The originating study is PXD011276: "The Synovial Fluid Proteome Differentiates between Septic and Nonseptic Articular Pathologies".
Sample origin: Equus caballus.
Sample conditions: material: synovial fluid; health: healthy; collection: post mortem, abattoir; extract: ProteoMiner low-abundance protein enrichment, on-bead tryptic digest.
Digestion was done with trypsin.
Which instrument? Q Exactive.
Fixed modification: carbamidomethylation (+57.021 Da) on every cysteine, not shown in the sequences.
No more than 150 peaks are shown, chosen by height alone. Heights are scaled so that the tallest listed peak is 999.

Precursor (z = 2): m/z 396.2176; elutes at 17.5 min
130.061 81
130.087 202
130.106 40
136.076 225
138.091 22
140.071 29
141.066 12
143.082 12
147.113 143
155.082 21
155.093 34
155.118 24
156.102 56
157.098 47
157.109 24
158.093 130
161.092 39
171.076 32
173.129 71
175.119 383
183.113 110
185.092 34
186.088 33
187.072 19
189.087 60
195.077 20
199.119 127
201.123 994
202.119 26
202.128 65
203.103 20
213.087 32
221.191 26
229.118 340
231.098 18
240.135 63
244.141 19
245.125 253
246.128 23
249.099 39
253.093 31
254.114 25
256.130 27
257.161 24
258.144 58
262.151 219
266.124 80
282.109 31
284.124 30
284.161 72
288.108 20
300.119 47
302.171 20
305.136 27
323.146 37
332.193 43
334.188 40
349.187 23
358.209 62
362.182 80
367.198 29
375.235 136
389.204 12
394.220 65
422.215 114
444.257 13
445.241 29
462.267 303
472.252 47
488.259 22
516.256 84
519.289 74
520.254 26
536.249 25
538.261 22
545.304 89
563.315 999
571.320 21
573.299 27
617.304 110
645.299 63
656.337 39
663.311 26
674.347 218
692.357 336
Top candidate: VETSISR
Probability correct: 99%
Alternatives: -
Modifications: none
Molecular formula: C32H58N10O13
Error: +2.7 ppm
Source protein: C4a anaphylatoxin (LOC100059239, A0A9L0R7H5)
Residues: 1168-1174
Protein's organism: Equus caballus
Measured neutral mass: 790.421 Da
Fragment ions: 157.109 is y1-18, 158.093 is y1-17, 161.092 is internal-TS-28, 171.076 is internal-TS-18, 175.119 is y1, 189.087 is internal-TS, 201.123 is a2, 202.128 is a2 M+1, 203.103 is internal-ET-28, 213.087 is internal-ET-18, 229.118 is b2, 231.098 is internal-ET, 244.141 is y2-18, 245.125 is y2-17, 246.128 is y2-17 M+1, 262.151 is y2, 302.171 is a3, 358.209 is y3-17, 375.235 is y3, 389.204 is internal-TSIS, 444.257 is y4-18, 445.241 is y4-17, 462.267 is y4, 545.304 is y5-18, 563.315 is y5, 674.347 is y6-18, 692.357 is y6